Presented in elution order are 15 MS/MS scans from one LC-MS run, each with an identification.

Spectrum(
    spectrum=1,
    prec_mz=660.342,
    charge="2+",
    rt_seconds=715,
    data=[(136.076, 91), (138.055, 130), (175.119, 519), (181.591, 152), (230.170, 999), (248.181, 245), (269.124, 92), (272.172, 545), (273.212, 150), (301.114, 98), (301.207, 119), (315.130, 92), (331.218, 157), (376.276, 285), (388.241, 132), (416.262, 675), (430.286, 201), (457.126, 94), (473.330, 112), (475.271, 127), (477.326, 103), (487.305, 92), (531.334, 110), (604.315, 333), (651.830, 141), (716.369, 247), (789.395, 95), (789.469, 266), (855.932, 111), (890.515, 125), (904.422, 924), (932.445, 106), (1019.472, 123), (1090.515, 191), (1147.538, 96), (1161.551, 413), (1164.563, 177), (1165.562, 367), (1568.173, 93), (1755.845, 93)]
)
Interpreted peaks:
m/z 175.119: y1
m/z 416.262: y3
m/z 716.369: y6
m/z 932.445: y8
m/z 1019.472: y9
m/z 301.207: b1
m/z 388.241: b2
m/z 475.271: b3
m/z 604.315: b4
m/z 789.395: b6
m/z 904.422: b7
m/z 273.212: a1
m/z 651.830: precursor-NH3++
m/z 301.114: int GQD
m/z 315.130: int EGQ
m/z 230.170: cleaved tag
Candidate sequences:
  [+229.1629]-ASSEGQDLQR (confidence 99%)

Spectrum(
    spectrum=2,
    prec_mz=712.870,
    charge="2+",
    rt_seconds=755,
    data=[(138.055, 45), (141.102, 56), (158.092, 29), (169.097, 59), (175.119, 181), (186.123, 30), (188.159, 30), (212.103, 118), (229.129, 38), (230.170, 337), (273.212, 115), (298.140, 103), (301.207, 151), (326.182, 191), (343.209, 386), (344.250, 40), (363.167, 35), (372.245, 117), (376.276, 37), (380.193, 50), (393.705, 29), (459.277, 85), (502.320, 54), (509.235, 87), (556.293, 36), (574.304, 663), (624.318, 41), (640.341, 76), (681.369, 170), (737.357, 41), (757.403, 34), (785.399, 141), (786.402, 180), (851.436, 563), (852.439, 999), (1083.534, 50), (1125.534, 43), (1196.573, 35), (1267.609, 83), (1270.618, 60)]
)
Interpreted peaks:
m/z 175.119: y1
m/z 343.209: y3
m/z 640.341: y6
m/z 851.436: y8
m/z 301.207: b1
m/z 372.245: b2
m/z 459.277: b3
m/z 574.304: b4
m/z 785.399: b6
m/z 158.092: y1-NH3
m/z 229.129: y2-NH3
m/z 326.182: y3-NH3
m/z 737.357: y7-NH3
m/z 556.293: b4-H2O
m/z 273.212: a1
m/z 344.250: a2
m/z 757.403: a6
m/z 141.102: int PA-CO
m/z 169.097: int PA
m/z 212.103: int PN
m/z 298.140: int PAE
m/z 380.193: int PNPA
m/z 509.235: int PNPAE
m/z 230.170: cleaved tag
Candidate sequences:
  [+229.1629]-AASDPNPAEPAR (confidence 99%)

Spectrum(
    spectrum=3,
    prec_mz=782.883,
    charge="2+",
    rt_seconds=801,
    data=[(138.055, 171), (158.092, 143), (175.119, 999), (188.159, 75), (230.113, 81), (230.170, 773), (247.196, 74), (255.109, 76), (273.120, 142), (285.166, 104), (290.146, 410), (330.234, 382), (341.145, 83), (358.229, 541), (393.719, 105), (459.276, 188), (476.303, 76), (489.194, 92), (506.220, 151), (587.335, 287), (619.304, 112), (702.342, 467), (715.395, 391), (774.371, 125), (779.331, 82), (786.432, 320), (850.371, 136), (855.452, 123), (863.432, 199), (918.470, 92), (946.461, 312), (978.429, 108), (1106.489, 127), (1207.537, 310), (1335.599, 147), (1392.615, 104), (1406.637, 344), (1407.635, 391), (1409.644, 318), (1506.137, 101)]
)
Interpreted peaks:
m/z 175.119: y1
m/z 290.146: y2
m/z 506.220: y4
m/z 619.304: y5
m/z 779.331: y6
m/z 850.371: y7
m/z 978.429: y8
m/z 1106.489: y9
m/z 1207.537: y10
m/z 358.229: b1
m/z 459.276: b2
m/z 587.335: b3
m/z 715.395: b4
m/z 786.432: b5
m/z 946.461: b6
m/z 158.092: y1-NH3
m/z 273.120: y2-NH3
m/z 489.194: y4-NH3
m/z 330.234: a1
m/z 918.470: a6
m/z 774.371: precursor-NH3++
m/z 230.113: int TQ
m/z 230.170: cleaved tag
Candidate sequences:
  [+229.1629]-QTQQAC[+57.0215]LSEDR (confidence 99%)

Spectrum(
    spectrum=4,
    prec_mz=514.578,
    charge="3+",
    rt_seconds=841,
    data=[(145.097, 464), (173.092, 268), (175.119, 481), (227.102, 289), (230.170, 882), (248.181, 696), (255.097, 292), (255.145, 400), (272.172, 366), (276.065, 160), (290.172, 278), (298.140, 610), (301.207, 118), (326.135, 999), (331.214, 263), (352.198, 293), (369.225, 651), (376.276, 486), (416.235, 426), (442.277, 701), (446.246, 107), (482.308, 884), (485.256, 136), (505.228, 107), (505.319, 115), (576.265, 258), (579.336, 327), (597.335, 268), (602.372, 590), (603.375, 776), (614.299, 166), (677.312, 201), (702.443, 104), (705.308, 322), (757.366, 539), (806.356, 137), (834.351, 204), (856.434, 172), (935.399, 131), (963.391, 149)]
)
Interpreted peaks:
m/z 175.119: y1
m/z 272.172: y2
m/z 442.277: y4
m/z 579.336: y5
m/z 290.172: y5++
m/z 301.207: b1
m/z 416.235: b2
m/z 576.265: b3
m/z 705.308: b4
m/z 834.351: b5
m/z 963.391: b6
m/z 255.145: y2-NH3
m/z 677.312: a4
m/z 806.356: a5
m/z 935.399: a6
m/z 230.170: cleaved tag
Candidate sequences:
  [+229.1629]-ADC[+57.0215]EEEHGIPR (confidence 99%)

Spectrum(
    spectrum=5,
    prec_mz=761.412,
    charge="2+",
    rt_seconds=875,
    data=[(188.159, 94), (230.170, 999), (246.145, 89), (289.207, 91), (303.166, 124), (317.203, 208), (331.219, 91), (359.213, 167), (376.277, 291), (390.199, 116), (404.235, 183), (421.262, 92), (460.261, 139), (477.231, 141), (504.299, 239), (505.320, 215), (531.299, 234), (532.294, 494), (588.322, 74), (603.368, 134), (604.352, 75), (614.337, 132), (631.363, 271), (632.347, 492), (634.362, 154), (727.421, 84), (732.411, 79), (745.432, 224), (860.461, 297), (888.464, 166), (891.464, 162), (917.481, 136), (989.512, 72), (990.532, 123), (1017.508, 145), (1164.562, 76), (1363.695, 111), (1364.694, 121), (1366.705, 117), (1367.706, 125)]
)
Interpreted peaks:
m/z 376.277: y1
m/z 505.320: y2
m/z 634.362: y3
m/z 891.464: y5
m/z 990.532: y6
m/z 317.203: b1
m/z 404.235: b2
m/z 532.294: b3
m/z 631.363: b4
m/z 888.464: b6
m/z 1017.508: b7
m/z 614.337: b4-NH3
m/z 289.207: a1
m/z 504.299: a3
m/z 603.368: a4
m/z 989.512: a7
m/z 230.170: cleaved tag
Candidate sequences:
  [+229.1629]-SSQVEQEEK[+229.1629] (confidence 99%)

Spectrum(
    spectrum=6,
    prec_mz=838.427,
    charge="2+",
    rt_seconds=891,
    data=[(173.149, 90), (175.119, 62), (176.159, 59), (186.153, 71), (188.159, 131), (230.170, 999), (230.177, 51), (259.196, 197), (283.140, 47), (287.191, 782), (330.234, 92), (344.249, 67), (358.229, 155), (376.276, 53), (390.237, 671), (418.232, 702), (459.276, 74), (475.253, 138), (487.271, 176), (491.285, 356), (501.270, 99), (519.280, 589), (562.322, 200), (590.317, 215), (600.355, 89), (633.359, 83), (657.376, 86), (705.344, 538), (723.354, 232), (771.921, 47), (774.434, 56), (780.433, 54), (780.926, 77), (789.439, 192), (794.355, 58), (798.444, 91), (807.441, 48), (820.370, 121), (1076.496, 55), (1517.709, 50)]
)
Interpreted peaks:
m/z 175.119: y1
m/z 1076.496: y11
m/z 358.229: b1
m/z 487.271: b2
m/z 600.355: b3
m/z 657.376: b4
m/z 330.234: a1
m/z 459.276: a2
m/z 230.170: cleaved tag
Candidate sequences:
  [+229.1629]-QELGPGQETGTSSR (confidence 90%)

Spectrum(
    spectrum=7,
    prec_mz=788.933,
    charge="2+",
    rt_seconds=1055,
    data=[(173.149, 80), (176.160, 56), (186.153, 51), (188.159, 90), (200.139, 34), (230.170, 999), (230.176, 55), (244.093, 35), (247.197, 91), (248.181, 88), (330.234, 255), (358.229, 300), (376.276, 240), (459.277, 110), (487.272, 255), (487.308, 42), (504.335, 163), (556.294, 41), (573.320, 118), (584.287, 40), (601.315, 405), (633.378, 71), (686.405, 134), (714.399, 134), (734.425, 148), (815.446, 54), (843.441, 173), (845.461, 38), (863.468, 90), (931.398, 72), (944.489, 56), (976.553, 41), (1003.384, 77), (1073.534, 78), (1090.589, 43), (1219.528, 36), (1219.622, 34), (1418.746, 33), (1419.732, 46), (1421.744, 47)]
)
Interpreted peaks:
m/z 376.276: y1
m/z 504.335: y2
m/z 633.378: y3
m/z 734.425: y4
m/z 863.468: y5
m/z 976.553: y6
m/z 1090.589: y7
m/z 358.229: b1
m/z 487.272: b2
m/z 601.315: b3
m/z 714.399: b4
m/z 843.441: b5
m/z 944.489: b6
m/z 1073.534: b7
m/z 487.308: y2-NH3
m/z 845.461: y5-H2O
m/z 584.287: b3-NH3
m/z 330.234: a1
m/z 459.277: a2
m/z 573.320: a3
m/z 686.405: a4
m/z 815.446: a5
m/z 244.093: int EN
m/z 230.170: cleaved tag
Candidate sequences:
  [+229.1629]-QENIETEQK[+229.1629] (confidence 99%)

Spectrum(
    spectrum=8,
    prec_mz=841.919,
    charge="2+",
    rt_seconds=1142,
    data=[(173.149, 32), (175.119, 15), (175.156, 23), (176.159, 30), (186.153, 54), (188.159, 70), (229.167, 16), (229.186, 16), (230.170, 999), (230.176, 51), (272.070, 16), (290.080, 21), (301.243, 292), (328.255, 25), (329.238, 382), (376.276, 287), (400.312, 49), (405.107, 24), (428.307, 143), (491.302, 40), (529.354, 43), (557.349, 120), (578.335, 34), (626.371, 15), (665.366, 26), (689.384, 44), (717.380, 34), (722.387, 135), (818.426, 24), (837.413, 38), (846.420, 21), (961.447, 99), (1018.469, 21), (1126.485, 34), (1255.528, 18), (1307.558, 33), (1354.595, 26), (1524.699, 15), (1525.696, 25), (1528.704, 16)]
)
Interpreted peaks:
m/z 376.276: y1
m/z 491.302: y2
m/z 578.335: y3
m/z 665.366: y4
m/z 722.387: y5
m/z 837.413: y6
m/z 1126.485: y8
m/z 1255.528: y9
m/z 1354.595: y10
m/z 329.238: b1
m/z 428.307: b2
m/z 557.349: b3
m/z 717.380: b4
m/z 846.420: b5
m/z 961.447: b6
m/z 1018.469: b7
m/z 1307.558: b10
m/z 301.243: a1
m/z 400.312: a2
m/z 529.354: a3
m/z 689.384: a4
m/z 818.426: a5
m/z 272.070: int EC[+57.0215]-H2O
m/z 290.080: int EC[+57.0215]
m/z 405.107: int C[+57.0215]ED
m/z 230.170: cleaved tag
Candidate sequences:
  [+229.1629]-VVEC[+57.0215]EDGSSDK[+229.1629] (confidence 99%)

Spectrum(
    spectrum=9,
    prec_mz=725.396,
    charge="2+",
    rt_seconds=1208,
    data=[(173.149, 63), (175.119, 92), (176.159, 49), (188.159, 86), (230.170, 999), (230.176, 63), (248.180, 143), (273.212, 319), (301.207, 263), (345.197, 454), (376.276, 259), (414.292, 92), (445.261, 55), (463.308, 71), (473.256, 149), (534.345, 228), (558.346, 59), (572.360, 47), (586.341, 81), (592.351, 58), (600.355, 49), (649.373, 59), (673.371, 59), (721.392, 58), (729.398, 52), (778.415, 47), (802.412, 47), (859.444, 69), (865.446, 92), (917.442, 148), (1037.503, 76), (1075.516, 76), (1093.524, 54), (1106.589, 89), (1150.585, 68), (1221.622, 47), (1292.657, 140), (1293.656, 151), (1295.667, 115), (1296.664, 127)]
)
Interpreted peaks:
m/z 376.276: y1
m/z 592.351: y3
m/z 721.392: y4
m/z 301.207: b1
m/z 414.292: b2
m/z 600.355: b4
m/z 729.398: b5
m/z 273.212: a1
m/z 572.360: a4
m/z 230.170: cleaved tag
Candidate sequences:
  [+229.1629]-ALGEEESEK[+229.1629] (confidence 99%)
Further peaks fit a co-eluting peptide: [+229.1629]-DQLSEDASK[+229.1629] [z=2] - y2 463.308, b2 473.256, y3 534.345, b3 586.341, y4 649.373, b4 673.371, y5 778.415, b5 802.412, y6 865.446, b6 917.442, b8 1075.516, y8 1106.589

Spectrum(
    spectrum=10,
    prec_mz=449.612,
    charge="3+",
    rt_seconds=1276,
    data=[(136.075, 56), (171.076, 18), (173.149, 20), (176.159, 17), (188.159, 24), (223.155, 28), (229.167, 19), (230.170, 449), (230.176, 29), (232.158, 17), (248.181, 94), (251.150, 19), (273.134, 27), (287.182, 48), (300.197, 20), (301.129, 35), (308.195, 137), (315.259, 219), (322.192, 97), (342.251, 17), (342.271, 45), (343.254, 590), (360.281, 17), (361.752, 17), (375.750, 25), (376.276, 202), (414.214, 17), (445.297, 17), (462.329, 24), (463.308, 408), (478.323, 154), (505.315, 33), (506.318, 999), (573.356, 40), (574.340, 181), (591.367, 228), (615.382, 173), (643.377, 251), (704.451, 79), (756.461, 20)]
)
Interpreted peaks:
m/z 376.276: y1
m/z 463.308: y2
m/z 232.158: y2++
m/z 591.367: y3
m/z 704.451: y4
m/z 343.254: b1
m/z 506.318: b2
m/z 643.377: b3
m/z 322.192: b3++
m/z 756.461: b4
m/z 445.297: y2-H2O
m/z 223.155: y2-H2O++
m/z 573.356: y3-H2O
m/z 574.340: y3-NH3
m/z 287.182: y3-H2O++
m/z 315.259: a1
m/z 478.323: a2
m/z 615.382: a3
m/z 251.150: int HL
m/z 273.134: int YH-CO
m/z 301.129: int YH
m/z 414.214: int YHL
m/z 136.075: imm Y
m/z 230.170: cleaved tag
Candidate sequences:
  [+229.1629]-IYHLQSK[+229.1629] (confidence 99%)

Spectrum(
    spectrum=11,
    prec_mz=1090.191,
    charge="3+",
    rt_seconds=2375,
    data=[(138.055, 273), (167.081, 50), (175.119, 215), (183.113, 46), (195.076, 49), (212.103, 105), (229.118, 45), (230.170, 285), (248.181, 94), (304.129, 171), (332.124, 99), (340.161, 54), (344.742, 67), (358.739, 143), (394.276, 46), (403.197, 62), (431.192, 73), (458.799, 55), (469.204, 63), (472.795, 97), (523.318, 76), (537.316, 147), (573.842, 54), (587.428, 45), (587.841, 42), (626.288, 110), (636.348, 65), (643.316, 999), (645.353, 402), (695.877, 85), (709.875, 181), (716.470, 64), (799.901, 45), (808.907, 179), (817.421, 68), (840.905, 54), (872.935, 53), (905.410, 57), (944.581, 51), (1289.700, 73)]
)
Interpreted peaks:
m/z 175.119: y1
m/z 643.316: y5
m/z 905.410: y7
m/z 587.428: b1
m/z 716.470: b2
m/z 358.739: b2++
m/z 944.581: b4
m/z 472.795: b4++
m/z 537.316: b5++
m/z 587.841: b6++
m/z 1289.700: b7
m/z 645.353: b7++
m/z 709.875: b8++
m/z 840.905: b10++
m/z 626.288: y5-NH3
m/z 636.348: b7-H2O++
m/z 212.103: int PN
m/z 229.118: int EV
m/z 340.161: int PNQ
m/z 469.204: int PNQE
m/z 230.170: cleaved tag
Candidate sequences:
  [+229.1629]-K[+229.1629]EVEETDEM[+15.9949]DQVELVDFDPNQER (confidence 99%)

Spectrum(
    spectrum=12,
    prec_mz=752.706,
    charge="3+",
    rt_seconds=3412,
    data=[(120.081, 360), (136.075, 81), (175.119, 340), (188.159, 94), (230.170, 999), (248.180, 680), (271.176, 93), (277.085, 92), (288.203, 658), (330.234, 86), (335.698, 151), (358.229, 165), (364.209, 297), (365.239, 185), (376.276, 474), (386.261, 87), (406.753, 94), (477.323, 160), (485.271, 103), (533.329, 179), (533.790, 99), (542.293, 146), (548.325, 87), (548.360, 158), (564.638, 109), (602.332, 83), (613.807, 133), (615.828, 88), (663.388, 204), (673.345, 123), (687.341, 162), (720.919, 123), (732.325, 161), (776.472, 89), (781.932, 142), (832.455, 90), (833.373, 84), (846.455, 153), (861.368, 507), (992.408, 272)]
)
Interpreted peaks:
m/z 376.276: y1
m/z 477.323: y2
m/z 548.360: y3
m/z 663.388: y4
m/z 776.472: y5
m/z 732.325: b4
m/z 861.368: b5
m/z 992.408: b6
m/z 833.373: a5
m/z 230.170: cleaved tag
Candidate sequences:
  [+229.1629]-DEEEEMM[+15.9949]EVLLDATK[+229.1629] (confidence 98%)

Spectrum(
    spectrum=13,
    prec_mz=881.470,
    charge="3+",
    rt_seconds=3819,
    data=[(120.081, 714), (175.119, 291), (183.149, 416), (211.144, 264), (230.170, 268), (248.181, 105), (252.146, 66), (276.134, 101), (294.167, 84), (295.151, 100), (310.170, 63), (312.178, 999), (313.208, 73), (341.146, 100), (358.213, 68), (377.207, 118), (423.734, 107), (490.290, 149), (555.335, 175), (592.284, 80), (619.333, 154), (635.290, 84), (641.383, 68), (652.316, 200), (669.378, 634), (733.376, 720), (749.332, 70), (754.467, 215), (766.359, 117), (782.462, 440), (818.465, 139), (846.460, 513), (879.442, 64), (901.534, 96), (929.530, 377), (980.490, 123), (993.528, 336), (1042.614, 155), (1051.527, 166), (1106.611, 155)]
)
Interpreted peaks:
m/z 175.119: y1
m/z 312.178: y2
m/z 652.316: y5
m/z 766.359: y6
m/z 879.442: y7
m/z 980.490: y8
m/z 1051.527: y9
m/z 377.207: b1
m/z 490.290: b2
m/z 619.333: b3
m/z 733.376: b4
m/z 846.460: b5
m/z 993.528: b6
m/z 1106.611: b7
m/z 294.167: y2-H2O
m/z 295.151: y2-NH3
m/z 635.290: y5-NH3
m/z 749.332: y6-NH3
m/z 555.335: b3-CH4SO
m/z 669.378: b4-CH4SO
m/z 782.462: b5-CH4SO
m/z 929.530: b6-CH4SO
m/z 1042.614: b7-CH4SO
m/z 818.465: a5
m/z 183.149: int LP-CO
m/z 211.144: int LP
m/z 276.134: int FQ
m/z 341.146: int PQD
m/z 358.213: int FLP
m/z 120.081: imm F
m/z 230.170: cleaved tag
Candidate sequences:
  [+229.1629]-M[+15.9949]LENIFLPLFQATINPQDHR (confidence 99%)

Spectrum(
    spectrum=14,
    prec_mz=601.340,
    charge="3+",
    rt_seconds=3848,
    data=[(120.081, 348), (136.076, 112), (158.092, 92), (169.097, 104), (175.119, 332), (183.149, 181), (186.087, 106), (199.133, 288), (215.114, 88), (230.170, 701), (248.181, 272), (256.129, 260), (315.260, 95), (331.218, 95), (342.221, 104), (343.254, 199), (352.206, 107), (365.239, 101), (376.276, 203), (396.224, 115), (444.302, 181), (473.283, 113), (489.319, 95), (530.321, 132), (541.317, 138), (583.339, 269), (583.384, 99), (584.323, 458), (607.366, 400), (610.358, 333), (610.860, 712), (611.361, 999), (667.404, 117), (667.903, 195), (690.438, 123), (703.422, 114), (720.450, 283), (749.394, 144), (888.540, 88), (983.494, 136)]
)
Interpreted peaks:
m/z 175.119: y1
m/z 473.283: y4
m/z 749.394: y6
m/z 983.494: y8
m/z 331.218: b1
m/z 444.302: b2
m/z 607.366: b3
m/z 720.450: b4
m/z 158.092: y1-NH3
m/z 888.540: b6-H2O
m/z 120.081: imm F
m/z 136.076: imm Y
m/z 230.170: cleaved tag
Candidate sequences:
  [+229.1629]-TIYLVSFFEGLQR (confidence 99%)

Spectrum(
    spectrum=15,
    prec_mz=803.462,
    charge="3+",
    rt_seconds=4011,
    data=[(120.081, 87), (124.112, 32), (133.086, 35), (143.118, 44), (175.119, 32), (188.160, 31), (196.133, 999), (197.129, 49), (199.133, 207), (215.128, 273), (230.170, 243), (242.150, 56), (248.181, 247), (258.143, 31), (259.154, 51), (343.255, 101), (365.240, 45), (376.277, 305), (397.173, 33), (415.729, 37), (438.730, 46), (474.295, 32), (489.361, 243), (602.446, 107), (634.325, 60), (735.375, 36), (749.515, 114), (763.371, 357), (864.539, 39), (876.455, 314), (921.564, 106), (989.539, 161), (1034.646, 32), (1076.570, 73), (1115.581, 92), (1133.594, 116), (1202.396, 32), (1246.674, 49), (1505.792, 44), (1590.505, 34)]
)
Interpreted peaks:
m/z 376.277: y1
m/z 489.361: y2
m/z 602.446: y3
m/z 749.515: y4
m/z 864.539: y5
m/z 921.564: y6
m/z 1034.646: y7
m/z 343.255: b1
m/z 474.295: b2
m/z 634.325: b3
m/z 763.371: b4
m/z 876.455: b5
m/z 989.539: b6
m/z 1076.570: b7
m/z 1133.594: b8
m/z 1246.674: b9
m/z 1115.581: b8-H2O
m/z 735.375: a4
m/z 242.150: int LQ
m/z 120.081: imm F
m/z 230.170: cleaved tag
Candidate sequences:
  [+229.1629]-IMC[+57.0215]EILSGLQLGDFLIK[+229.1629] (confidence 99%)

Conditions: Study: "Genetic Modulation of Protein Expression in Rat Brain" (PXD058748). Taxon: Rattus norvegicus. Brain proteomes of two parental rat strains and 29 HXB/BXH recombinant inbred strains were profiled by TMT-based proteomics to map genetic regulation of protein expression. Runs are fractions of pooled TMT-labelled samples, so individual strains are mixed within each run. Recorded for this sample: material: whole brain. The proteins were cleaved with trypsin. The fragmentation method was HCD, and the measurements were made on Orbitrap Fusion.